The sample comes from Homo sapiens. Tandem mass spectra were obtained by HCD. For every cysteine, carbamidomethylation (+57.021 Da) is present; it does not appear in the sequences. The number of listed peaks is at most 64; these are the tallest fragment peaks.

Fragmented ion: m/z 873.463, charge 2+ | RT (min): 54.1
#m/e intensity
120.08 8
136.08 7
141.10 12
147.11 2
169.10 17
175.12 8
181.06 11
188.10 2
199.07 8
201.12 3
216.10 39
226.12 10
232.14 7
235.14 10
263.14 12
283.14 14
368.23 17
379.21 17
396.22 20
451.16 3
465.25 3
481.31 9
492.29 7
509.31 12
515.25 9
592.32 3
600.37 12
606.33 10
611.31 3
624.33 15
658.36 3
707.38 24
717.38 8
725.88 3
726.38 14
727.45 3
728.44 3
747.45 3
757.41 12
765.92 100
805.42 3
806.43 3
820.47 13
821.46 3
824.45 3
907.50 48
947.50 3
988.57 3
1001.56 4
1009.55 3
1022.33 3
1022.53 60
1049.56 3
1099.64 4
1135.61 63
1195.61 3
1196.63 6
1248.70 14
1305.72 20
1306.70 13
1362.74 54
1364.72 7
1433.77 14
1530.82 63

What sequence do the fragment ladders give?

The uncharged mass of the precursor at m/z 873.463 (2+) is 1744.911 Da.

In the y series, reading runs from the C-terminus and begins at water plus a proton (19.018):
y1 175.12: +156.10 = R
y2 232.14: +57.02 = G
y3 379.21: +147.07 = F
y4 492.29: +113.08 = L/I
y5 606.33: +114.04 = N
y6 707.38: +101.05 = T
y7 820.47: +113.09 = L/I
y8 907.50: +87.03 = S
y9 1022.53: +115.03 = D
y10 1135.61: +113.08 = L/I
y11 1248.70: +113.09 = L/I
y12 1305.72: +57.02 = G
y13 1362.74: +57.02 = G
y14 1433.77: +71.03 = A
y15 1530.82: +97.05 = P
From the last y ion to the whole peptide (MH+): 215.10 = perhaps N + T, or Q + S (order unknown)

b ions in order from the N-terminus, measured from a proton (1.007):
b2 216.10: +215.09 = perhaps N + T, or Q + S (order unknown)
b 611.31: +395.21 = residues left unassigned

Partial sequence: (215.09 Da)PAGGLLDSLTNLFGR. L is written for L/I.

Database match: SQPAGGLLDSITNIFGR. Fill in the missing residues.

SQ weighs 215.091, for the gap of 215.09.
Whole peptide: calculated 1744.911 Da, measured 1744.911.

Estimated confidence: near certain
Peak labels: y1 175.12 | y2 232.14 | y3 379.21 | y4 492.29 | y5 606.33 | y6 707.38 | y7 820.47 | y8 907.50 | y9 1022.53 | y10 1135.61 | y11 1248.70 | y12 1305.72 | y13 1362.74 | y14 1433.77 | y15 1530.82 | y15^2 765.92 | b2 216.10 | b7 611.31 | y15-NH3^2 757.41 | b2-NH3 199.07 | a2 188.10 | int(PA-CO) 141.10 | int(PA) 169.10 | int(SI) 201.12 | int(QP) 226.12 | int(PAGG) 283.14 | int(PAGGL) 396.22 | int(PAGGLL) 509.31 | imm F 120.08